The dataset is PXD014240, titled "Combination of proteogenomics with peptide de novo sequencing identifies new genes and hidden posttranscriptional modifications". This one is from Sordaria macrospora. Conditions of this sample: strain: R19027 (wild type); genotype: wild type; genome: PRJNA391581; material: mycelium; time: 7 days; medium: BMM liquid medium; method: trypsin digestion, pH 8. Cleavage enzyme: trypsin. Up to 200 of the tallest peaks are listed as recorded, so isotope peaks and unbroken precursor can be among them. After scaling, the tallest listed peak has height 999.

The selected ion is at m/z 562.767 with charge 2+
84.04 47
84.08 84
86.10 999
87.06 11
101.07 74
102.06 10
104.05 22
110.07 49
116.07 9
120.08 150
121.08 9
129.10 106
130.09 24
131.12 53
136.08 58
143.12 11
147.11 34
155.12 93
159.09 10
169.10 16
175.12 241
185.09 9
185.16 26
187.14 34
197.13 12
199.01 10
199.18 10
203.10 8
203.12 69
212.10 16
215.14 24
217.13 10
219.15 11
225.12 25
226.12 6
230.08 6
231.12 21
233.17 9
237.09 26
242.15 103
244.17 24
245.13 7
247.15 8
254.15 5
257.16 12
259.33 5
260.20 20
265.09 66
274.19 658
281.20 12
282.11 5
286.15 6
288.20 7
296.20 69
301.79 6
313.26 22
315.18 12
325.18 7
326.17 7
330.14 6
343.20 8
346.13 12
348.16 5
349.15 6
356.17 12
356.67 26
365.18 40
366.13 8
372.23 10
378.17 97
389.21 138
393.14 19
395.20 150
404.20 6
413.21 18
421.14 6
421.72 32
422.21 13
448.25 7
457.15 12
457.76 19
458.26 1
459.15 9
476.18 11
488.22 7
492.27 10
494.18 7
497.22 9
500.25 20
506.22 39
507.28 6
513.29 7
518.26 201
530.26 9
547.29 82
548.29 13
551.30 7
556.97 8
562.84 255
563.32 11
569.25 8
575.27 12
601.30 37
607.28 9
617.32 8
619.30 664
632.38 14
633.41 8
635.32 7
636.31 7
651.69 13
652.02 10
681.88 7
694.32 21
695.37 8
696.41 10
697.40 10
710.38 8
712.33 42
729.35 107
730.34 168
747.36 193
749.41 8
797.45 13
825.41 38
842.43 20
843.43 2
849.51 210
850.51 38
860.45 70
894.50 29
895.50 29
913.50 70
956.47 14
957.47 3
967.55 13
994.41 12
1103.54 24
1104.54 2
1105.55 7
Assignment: LC[Trioxidation]LQTEDVR (very likely)
Modified residues: trioxidation on C2
Molecular formula: C44H77N13O19S
Theoretical neutral mass: 1123.5179 Da
Measured neutral mass: 1123.519 Da
Residues the ladder does not order: L1-C2
Fragment matches: E-H2O immonium at 84.04 | L/I immonium at 86.10 | Q immonium at 101.07 | E immonium at 102.06 | y1 at 175.12 | a2 at 237.09 | internal-LQ at 242.15 | y2-NH3 at 257.16 | b2 at 265.09 | y2 at 274.19 | internal-LQT-H2O at 325.18 | internal-LQT at 343.20 | internal-TED at 346.13 | y6-H2O²⁺ at 365.18 | b3 at 378.17 | y3 at 389.21 | internal-C[Trioxidation]LQ at 393.14 | y7-H2O²⁺ at 421.72 | y7-NH3²⁺ at 422.21 | y8-H2O²⁺ at 497.22 | y4-H2O at 500.25 | b4 at 506.22 | y4 at 518.26 | y5-H2O at 601.30 | b5 at 607.28 | y5 at 619.30 | y6-H2O at 729.35 | y6-NH3 at 730.34 | y6 at 747.36 | y7-H2O at 842.43 | y7-H2O 13C at 843.43 | y7 at 860.45 | y8-NH3 at 994.41